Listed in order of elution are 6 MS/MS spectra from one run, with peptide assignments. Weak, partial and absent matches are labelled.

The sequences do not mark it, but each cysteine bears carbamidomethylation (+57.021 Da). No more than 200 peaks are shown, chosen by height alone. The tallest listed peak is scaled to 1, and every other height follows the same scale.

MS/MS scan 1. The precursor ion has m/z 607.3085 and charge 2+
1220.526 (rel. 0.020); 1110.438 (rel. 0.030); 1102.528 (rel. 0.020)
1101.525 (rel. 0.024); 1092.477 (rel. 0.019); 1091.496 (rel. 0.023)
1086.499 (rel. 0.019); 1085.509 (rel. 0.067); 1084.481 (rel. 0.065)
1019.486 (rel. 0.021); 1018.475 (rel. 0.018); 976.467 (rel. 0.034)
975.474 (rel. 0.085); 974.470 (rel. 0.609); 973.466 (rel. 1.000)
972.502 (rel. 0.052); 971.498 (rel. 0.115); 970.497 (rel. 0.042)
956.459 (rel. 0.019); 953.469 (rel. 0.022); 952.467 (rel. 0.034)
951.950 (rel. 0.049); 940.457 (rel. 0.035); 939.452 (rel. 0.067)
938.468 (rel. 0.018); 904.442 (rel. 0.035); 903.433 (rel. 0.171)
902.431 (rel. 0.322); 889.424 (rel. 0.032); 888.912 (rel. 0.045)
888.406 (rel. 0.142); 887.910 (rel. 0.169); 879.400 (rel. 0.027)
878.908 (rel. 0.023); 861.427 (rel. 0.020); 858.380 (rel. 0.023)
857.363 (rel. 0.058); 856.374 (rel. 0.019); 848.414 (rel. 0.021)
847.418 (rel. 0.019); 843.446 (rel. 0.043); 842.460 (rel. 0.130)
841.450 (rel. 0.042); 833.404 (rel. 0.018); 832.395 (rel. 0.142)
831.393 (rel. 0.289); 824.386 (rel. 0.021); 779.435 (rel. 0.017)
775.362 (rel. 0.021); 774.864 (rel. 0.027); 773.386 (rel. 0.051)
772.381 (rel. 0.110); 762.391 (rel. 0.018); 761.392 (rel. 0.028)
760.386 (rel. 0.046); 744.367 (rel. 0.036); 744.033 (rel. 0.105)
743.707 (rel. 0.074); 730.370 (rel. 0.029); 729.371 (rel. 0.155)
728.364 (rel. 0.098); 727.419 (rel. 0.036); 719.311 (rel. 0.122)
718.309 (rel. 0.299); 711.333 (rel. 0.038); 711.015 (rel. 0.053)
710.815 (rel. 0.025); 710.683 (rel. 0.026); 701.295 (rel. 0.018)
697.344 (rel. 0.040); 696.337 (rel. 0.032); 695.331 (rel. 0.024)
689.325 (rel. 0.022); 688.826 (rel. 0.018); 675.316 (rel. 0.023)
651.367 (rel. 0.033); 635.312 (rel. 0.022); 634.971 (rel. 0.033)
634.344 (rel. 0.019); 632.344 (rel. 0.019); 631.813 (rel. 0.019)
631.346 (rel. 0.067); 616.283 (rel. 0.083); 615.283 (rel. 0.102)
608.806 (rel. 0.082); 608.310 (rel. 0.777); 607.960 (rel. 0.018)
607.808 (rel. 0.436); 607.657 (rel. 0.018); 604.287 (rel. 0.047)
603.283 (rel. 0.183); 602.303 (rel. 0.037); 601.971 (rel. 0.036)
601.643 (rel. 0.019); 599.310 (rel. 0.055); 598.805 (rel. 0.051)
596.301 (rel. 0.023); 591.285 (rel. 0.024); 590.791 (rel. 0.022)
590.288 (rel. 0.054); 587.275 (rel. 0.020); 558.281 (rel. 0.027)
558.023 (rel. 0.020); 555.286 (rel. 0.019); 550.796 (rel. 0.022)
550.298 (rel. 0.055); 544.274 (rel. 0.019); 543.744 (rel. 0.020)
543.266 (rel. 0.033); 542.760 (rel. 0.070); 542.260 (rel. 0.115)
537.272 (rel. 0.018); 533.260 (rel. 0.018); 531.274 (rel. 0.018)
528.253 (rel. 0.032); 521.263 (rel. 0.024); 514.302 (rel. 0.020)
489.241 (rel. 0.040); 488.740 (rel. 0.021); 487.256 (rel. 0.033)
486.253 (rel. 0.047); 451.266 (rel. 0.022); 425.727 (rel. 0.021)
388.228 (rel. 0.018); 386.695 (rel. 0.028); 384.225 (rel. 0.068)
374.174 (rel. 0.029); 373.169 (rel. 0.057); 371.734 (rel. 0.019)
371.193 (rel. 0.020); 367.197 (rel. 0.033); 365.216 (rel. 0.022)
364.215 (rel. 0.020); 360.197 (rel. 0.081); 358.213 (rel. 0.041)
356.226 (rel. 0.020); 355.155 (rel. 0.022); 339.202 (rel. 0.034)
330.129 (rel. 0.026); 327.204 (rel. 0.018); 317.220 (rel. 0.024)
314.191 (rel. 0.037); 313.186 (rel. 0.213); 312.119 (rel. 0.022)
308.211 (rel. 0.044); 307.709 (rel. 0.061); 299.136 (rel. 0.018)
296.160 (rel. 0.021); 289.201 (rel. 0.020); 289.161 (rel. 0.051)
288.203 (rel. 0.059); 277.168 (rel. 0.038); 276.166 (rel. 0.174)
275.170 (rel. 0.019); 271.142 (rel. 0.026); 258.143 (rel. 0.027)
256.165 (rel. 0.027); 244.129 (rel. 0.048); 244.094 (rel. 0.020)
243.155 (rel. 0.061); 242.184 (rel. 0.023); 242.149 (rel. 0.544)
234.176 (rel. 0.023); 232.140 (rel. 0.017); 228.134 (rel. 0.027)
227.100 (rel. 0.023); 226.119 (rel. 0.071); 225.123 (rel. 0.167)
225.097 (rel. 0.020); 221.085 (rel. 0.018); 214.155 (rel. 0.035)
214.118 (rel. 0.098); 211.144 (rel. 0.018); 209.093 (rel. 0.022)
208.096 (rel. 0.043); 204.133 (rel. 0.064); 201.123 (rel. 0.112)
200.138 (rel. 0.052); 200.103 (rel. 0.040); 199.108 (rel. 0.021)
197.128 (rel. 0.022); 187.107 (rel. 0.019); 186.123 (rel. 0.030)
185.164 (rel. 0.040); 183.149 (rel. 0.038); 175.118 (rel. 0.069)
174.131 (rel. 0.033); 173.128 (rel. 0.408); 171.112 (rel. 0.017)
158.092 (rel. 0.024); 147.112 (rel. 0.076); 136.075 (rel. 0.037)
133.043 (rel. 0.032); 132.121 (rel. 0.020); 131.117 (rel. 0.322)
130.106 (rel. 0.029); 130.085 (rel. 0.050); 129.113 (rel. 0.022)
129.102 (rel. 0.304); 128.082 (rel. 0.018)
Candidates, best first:
  DKEIISHDTR (very likely, 85%)
  KDEIISHDTR (long shot, 5%)
These differ by one swap of neighbours.
What each peak is, assuming the first: Imm-R at 129.11, y1-17 at 158.09, y1 at 175.12, b2-18 at 226.12, b2-17 at 227.10, b2 at 244.13, y2 at 276.17, y2 iso1 at 277.17, y5-18(2+) at 299.14, b3-18 at 355.16, b3 at 373.17, b3 iso1 at 374.17, b4 at 486.25, y4 at 528.25, precursor-17(2+) at 598.81, precursor-17(2+) iso1 at 599.31, y5 at 615.28, y5 iso1 at 616.28, y6-17 at 711.33, y6 at 728.36, y7 at 841.45, b8 at 938.47, y8-18 at 952.47, y8-18 iso1 at 953.47, y8 at 970.50

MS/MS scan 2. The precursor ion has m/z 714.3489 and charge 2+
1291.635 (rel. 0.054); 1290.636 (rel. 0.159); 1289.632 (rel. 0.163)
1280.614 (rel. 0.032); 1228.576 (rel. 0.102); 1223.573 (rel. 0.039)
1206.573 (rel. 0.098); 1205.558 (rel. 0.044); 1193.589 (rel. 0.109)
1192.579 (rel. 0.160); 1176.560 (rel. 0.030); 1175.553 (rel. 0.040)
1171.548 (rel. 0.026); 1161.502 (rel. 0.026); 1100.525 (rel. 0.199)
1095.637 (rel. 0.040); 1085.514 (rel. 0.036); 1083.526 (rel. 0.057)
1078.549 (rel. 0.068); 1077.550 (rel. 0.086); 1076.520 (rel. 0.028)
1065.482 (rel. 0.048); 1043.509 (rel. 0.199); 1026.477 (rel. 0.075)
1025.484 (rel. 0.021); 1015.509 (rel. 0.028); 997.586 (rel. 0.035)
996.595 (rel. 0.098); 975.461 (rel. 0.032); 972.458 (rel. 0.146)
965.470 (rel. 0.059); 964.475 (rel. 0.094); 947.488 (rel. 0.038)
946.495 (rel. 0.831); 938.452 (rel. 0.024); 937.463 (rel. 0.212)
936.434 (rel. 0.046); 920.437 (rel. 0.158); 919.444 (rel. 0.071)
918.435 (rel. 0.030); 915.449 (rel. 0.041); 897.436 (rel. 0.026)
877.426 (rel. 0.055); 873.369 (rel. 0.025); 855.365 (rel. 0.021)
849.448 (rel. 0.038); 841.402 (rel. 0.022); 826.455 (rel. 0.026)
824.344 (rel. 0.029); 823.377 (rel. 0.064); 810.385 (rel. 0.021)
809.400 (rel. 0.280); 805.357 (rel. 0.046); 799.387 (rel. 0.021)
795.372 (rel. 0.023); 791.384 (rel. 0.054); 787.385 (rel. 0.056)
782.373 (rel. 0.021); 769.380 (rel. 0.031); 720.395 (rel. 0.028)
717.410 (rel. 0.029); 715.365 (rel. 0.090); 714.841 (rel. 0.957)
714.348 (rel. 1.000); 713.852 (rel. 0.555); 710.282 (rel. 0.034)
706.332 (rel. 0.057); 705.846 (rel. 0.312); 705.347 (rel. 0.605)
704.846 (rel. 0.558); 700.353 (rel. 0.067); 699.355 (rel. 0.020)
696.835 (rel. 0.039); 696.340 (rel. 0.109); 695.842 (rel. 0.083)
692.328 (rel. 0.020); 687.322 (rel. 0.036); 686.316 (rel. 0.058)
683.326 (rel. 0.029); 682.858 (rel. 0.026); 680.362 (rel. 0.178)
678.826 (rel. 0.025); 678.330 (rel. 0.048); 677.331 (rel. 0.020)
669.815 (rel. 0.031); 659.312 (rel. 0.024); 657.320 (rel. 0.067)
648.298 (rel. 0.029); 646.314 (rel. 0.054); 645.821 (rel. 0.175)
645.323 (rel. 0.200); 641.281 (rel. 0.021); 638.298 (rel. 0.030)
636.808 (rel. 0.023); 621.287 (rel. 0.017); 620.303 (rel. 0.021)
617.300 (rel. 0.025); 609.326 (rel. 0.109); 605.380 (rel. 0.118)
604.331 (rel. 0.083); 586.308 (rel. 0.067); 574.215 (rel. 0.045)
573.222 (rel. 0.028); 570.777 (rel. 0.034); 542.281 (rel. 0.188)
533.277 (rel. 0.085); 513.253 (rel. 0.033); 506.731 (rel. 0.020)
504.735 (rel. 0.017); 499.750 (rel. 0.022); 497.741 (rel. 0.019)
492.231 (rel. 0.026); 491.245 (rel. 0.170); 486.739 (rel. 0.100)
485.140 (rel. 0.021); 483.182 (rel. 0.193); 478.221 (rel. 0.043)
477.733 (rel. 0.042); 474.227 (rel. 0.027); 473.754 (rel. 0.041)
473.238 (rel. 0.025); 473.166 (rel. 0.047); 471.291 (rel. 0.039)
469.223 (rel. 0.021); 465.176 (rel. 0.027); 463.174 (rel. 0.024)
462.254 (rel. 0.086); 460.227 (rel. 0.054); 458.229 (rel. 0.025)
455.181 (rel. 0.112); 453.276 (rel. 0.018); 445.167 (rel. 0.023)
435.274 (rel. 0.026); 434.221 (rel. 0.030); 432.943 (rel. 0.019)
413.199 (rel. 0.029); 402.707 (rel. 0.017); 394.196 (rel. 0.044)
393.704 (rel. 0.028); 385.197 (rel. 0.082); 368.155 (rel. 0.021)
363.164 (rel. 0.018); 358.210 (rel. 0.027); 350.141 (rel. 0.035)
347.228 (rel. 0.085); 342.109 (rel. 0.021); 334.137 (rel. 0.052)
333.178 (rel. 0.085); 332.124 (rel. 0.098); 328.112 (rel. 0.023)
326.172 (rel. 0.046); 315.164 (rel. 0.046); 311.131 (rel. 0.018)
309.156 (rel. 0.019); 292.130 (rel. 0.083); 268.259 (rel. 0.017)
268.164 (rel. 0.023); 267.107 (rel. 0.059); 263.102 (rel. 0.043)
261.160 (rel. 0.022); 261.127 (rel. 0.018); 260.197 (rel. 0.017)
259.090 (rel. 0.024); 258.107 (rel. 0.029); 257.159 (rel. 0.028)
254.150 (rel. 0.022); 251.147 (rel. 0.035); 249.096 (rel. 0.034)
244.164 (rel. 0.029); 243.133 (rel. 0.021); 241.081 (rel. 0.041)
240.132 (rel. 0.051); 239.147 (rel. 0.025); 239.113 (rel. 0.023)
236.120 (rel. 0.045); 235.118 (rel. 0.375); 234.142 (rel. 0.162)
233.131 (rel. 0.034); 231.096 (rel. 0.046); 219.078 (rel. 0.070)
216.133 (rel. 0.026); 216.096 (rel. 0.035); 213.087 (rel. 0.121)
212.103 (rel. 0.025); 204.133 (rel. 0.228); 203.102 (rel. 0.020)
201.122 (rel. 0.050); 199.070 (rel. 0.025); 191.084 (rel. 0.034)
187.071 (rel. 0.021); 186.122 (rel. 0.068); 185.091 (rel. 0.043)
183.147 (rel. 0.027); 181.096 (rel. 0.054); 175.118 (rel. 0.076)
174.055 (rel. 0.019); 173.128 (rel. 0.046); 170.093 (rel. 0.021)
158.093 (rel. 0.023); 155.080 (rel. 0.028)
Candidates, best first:
  HPDISCILGTEGK at M+1 (near certain, 99%)
What each peak is: y2-18 at 186.12, y2 at 204.13, b2 at 235.12, b2 iso1 at 236.12, y3-18 at 315.16, internal PDI at 326.17, y3 at 333.18, b3 at 350.14, internal PDIS at 413.20, y4 at 434.22, y5-18 at 473.24, y5-17 at 474.23, y5 at 491.25, y6-18 at 586.31, y6 at 604.33, y12-17(2+) at 636.81, y12(2+) at 645.32, y12(2+) iso1 at 645.82, internal PDISCI at 686.32, internal PDISCI iso1 at 687.32, precursor-18(2+) at 704.85, precursor-17(2+) at 705.35, precursor-17(2+) iso1 at 705.85, b6 at 710.28, precursor(2+) at 713.85, precursor(2+) iso1 at 714.35, y7 at 717.41, b7-18 at 805.36, b7 at 823.38, y8 at 877.43, b8-18 at 918.44, b8-18 iso1 at 919.44, y9 at 964.48, y9 iso1 at 965.47, b9-18 at 975.46, b10-18 at 1076.52, y10 at 1077.55, y10 iso1 at 1078.55, y11-17 at 1175.55, y11-17 iso1 at 1176.56, y11 at 1192.58, y11 iso1 at 1193.59, b11-18 at 1205.56, b11 at 1223.57, b12 at 1280.61, y12 at 1289.63, y12 iso1 at 1290.64, y12 iso2 at 1291.64

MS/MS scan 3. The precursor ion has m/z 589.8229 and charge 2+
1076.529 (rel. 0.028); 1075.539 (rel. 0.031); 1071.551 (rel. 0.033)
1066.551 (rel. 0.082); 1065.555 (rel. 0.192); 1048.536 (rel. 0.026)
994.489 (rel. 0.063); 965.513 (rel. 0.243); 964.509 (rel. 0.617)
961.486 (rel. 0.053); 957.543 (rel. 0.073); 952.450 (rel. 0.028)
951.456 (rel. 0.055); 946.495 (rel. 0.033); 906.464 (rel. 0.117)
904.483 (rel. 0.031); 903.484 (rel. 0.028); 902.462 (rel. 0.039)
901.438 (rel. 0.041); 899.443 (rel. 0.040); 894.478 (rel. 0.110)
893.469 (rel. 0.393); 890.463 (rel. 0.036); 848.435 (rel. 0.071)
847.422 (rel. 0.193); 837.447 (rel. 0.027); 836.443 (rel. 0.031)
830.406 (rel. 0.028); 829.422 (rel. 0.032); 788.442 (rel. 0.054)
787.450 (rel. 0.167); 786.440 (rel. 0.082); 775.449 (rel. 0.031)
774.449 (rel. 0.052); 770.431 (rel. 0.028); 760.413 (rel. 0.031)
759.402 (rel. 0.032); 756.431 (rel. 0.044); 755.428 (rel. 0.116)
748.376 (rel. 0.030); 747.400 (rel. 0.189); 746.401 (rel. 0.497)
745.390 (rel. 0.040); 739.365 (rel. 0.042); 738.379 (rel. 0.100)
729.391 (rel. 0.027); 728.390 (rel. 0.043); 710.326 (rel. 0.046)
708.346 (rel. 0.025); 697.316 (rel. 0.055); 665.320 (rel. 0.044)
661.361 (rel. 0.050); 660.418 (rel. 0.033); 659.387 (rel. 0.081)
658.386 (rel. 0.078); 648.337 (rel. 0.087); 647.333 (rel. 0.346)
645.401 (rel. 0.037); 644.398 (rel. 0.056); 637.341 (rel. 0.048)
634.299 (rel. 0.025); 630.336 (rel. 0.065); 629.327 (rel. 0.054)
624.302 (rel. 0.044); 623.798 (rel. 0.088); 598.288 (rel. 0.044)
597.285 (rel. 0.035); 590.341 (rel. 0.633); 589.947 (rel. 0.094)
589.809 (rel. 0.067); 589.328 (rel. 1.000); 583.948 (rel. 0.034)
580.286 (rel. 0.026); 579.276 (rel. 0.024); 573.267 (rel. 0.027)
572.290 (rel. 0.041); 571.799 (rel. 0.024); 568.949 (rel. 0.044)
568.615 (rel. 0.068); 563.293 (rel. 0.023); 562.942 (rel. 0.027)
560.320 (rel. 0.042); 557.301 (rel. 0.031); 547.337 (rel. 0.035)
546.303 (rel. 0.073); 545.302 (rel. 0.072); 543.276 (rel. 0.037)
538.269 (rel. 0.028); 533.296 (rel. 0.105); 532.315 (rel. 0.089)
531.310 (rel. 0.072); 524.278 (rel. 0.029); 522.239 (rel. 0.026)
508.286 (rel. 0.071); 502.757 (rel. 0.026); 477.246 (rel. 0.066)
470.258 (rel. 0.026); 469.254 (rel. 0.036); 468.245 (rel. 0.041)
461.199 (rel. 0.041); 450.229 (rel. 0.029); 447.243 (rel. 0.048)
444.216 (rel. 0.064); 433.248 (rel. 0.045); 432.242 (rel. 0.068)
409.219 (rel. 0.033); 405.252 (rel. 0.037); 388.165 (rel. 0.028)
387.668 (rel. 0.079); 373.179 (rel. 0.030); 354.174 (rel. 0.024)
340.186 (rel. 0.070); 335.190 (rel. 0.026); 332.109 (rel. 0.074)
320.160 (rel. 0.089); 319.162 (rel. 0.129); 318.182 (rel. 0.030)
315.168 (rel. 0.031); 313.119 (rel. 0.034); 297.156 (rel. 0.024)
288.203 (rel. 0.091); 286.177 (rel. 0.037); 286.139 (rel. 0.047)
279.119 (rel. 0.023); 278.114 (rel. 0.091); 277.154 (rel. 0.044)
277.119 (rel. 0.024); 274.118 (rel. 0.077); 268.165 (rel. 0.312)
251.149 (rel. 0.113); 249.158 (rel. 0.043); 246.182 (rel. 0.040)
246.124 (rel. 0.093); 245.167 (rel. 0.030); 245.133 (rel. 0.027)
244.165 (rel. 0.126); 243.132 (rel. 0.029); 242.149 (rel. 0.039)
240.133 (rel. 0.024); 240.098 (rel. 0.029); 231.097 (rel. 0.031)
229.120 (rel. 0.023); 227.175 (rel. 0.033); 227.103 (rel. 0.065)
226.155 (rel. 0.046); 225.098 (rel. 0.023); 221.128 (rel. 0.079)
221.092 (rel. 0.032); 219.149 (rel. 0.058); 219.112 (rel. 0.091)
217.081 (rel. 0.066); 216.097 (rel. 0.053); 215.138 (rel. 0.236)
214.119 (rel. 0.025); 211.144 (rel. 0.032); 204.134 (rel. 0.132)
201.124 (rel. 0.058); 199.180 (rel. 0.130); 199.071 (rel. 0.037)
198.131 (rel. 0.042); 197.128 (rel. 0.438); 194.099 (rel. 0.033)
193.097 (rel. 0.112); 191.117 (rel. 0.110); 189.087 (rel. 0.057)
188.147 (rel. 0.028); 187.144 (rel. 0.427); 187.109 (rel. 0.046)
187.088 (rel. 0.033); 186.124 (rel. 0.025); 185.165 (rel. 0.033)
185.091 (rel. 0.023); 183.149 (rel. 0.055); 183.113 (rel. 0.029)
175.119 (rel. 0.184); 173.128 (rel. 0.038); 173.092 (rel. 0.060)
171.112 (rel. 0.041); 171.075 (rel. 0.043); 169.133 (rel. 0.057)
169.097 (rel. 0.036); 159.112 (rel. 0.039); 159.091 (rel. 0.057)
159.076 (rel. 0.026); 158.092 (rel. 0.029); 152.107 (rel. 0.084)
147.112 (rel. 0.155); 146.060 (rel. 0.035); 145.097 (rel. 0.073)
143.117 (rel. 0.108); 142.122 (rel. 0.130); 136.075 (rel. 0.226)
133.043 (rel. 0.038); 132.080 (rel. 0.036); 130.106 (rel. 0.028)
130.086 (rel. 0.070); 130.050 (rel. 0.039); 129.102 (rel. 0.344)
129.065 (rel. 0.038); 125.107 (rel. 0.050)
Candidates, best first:
  LTAFVNTLN[+0.9840]GK (near certain, 99%)
What each peak is: y1-18 at 129.10, y1-17 at 130.09, y1-18 iso1 at 130.11, internal TA-28 at 145.10, y1 at 147.11, internal TA at 173.09, y2-18 at 186.12, y2-17 at 187.11, a2 at 187.14, a2 iso1 at 188.15, internal AF-28 at 191.12, b2-18 at 197.13, b2-18 iso1 at 198.13, internal LN[+0.9840]-28 at 201.12, y2 at 204.13, internal VN at 214.12, b2 at 215.14, internal NT at 216.10, internal AF at 219.11, internal LN[+0.9840] at 229.12, b3-18 at 268.17, internal LN[+0.9840]G at 286.14, b3 at 286.18, y6-18(2+) at 315.17, internal AFV at 318.18, y3 at 319.16, internal TAF at 320.16, y4 at 432.24, y8(2+) at 447.24, y10-18(2+) at 524.28, b5 at 532.32, y5 at 533.30, b6-17 at 629.33, y6 at 647.33, y6 iso1 at 648.34, y7-18 at 728.39, y7-18 iso1 at 729.39, y7 at 746.40, y7 iso1 at 747.40, y8 at 893.47, y8 iso1 at 894.48, y9-18 at 946.50, y9 at 964.51, y9 iso1 at 965.51, y10-17 at 1048.54, y10 at 1065.56, y10 iso1 at 1066.55

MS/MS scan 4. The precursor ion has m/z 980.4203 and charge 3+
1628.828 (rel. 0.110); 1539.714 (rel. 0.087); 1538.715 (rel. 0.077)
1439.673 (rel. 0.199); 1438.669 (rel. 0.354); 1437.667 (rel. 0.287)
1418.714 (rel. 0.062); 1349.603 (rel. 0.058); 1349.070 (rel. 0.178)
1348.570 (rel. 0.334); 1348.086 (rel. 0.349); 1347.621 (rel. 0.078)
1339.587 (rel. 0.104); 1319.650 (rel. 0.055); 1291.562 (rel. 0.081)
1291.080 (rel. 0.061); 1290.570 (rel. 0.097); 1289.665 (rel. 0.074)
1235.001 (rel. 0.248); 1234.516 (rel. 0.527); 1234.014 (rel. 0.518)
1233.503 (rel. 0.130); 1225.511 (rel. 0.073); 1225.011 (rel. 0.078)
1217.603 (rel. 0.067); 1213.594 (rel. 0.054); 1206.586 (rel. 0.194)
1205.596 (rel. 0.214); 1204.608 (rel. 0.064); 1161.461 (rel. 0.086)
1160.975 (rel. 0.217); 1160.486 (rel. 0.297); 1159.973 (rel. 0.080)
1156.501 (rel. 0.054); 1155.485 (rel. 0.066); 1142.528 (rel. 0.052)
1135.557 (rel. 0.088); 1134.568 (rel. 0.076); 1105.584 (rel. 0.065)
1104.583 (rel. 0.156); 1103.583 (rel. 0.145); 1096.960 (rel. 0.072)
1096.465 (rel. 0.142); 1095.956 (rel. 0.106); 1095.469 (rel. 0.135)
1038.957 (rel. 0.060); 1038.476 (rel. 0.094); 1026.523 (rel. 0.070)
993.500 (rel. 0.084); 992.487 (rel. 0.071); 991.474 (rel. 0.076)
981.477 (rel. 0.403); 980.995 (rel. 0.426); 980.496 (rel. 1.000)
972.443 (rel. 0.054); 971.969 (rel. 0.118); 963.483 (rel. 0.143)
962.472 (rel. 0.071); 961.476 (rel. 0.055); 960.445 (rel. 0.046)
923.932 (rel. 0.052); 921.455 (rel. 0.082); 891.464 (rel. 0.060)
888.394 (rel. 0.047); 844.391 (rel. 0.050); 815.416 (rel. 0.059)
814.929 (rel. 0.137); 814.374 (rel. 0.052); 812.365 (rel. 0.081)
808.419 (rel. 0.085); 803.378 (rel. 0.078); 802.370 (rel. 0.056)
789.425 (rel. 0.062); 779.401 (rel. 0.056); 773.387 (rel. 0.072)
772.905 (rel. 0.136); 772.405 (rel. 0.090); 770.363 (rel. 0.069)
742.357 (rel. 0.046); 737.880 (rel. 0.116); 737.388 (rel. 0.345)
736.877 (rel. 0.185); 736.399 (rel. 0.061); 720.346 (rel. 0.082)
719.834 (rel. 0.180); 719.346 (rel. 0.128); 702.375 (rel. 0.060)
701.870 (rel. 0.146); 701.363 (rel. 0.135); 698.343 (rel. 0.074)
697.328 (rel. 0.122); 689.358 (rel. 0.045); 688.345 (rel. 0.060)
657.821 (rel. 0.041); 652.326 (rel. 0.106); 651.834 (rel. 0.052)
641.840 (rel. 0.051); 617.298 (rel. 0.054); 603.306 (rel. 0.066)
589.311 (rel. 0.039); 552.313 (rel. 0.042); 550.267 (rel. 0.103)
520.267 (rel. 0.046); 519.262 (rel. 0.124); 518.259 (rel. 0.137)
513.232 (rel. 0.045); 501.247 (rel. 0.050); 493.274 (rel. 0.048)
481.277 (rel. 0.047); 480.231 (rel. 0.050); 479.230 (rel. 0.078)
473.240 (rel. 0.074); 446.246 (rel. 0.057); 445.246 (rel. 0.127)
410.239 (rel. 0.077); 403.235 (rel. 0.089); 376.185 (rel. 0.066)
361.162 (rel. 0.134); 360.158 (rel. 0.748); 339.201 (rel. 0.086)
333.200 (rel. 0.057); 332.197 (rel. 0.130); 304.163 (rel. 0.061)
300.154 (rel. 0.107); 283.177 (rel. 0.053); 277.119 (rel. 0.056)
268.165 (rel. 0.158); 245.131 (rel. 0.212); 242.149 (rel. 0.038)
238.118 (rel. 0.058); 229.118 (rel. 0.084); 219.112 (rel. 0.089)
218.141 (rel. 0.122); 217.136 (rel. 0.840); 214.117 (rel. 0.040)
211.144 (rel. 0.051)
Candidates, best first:
  MIDIFEDDN[+0.9840]CFTPGKDDIDFASNMK (likely, 65%)
  MIDIFEDDNCFTPGKDDIDFASNMK at M+1 (long shot, 5%)
Deamidation and a 13C precursor both add about 1 Da.
What each peak is, assuming the first: a2 at 217.14, a2 iso1 at 218.14, b2 at 245.13, internal PGK at 283.18, b3 at 360.16, b3 iso1 at 361.16, internal DIF at 376.19, a4 at 445.25, a4 iso1 at 446.25, b4 at 473.24, y4 at 479.23, y4 iso1 at 480.23, internal PGKDD at 513.23, y5 at 550.27, y6 at 697.33, y13(2+) at 719.35, y7 at 812.37, y19(2+) at 1095.96, y19(2+) iso1 at 1096.47, y19(2+) iso2 at 1096.96, y10 at 1155.49, y20(2+) at 1160.49, y21-18(2+) at 1225.01, y21-18(2+) iso1 at 1225.51, y21(2+) at 1234.01, y21(2+) iso1 at 1234.52, y22(2+) at 1290.57, y22(2+) iso1 at 1291.08, y23(2+) at 1348.09, y13 at 1437.67, y13 iso1 at 1438.67, y13 iso2 at 1439.67, y14 at 1538.72, y14 iso1 at 1539.71

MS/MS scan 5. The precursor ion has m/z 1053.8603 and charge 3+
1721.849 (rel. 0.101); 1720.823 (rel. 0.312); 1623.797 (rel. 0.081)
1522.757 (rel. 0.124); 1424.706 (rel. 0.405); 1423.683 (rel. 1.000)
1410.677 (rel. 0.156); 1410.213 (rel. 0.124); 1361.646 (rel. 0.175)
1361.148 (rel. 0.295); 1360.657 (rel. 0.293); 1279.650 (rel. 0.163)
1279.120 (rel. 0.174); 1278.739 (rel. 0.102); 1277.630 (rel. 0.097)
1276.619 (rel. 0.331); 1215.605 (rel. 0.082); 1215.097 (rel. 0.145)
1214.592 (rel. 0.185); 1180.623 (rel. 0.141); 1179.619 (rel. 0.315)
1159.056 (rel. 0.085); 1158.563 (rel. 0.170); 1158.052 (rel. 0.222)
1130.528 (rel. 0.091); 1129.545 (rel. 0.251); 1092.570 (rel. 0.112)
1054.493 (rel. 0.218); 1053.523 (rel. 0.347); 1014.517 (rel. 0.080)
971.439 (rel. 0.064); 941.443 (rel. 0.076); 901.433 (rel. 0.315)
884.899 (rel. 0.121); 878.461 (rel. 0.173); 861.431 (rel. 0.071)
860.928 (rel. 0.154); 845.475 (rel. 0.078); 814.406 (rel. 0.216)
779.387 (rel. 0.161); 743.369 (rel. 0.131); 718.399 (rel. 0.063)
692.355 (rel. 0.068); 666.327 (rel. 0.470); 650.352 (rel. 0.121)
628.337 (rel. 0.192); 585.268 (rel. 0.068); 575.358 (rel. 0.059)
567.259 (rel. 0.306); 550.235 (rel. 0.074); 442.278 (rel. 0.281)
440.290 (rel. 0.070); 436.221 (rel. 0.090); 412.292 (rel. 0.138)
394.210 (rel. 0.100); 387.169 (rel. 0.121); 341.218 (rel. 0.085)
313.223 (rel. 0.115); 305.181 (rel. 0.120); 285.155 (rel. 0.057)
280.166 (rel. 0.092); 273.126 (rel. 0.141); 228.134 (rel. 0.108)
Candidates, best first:
  GLGLVYELGSEQDQQELVSTLVETLMTGK and a sodium ion in place of a proton (+21.982 Da), position not fixed by the fragments (toss-up, 40%)
What each peak is: b3 at 228.13, y3 at 305.18, a4 at 313.22, b4 at 341.22, a5 at 412.29, y4 at 436.22, b5 at 440.29, y6 at 650.35, y7 at 779.39, b8 at 845.48, y8 at 878.46, y20(2+) at 1129.55, y21(2+) at 1158.05, y21(2+) iso1 at 1158.56, y21(2+) iso2 at 1159.06, y11 at 1179.62, y11 iso1 at 1180.62, y22(2+) at 1214.59, y22(2+) iso1 at 1215.10, y22(2+) iso2 at 1215.61, y23(2+) at 1279.12, y24(2+) at 1360.66, y24(2+) iso1 at 1361.15, y24(2+) iso2 at 1361.65

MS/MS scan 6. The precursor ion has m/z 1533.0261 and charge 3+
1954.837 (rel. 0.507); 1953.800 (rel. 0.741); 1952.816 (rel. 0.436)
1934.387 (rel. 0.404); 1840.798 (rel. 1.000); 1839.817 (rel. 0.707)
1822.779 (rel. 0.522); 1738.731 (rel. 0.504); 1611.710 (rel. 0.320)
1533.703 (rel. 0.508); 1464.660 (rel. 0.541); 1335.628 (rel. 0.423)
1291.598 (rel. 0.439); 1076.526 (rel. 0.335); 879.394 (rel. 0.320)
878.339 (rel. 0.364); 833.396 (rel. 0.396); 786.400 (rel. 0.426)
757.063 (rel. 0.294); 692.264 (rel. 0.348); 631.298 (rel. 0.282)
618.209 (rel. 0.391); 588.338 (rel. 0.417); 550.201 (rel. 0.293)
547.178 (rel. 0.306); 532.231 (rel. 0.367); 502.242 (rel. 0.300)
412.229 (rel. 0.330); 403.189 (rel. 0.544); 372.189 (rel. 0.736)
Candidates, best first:
  NTGVISCTVCLEEFQTPITYLSEPVDVYSDWIDACEAANQ at M+2 (toss-up, 55%)
What each peak is: b4 at 372.19, y4 at 403.19, y5 at 532.23, internal PITYL at 588.34, y6 at 692.26, b8 at 833.40, y8 at 878.34, y15-18 at 1738.73, b16-17 at 1822.78, b16 at 1839.82, y17 at 1952.82

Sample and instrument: Sample: Cricetulus griseus. The digesting enzyme was trypsin. Peptides were fragmented with HCD and the spectra were recorded on Orbitrap Eclipse.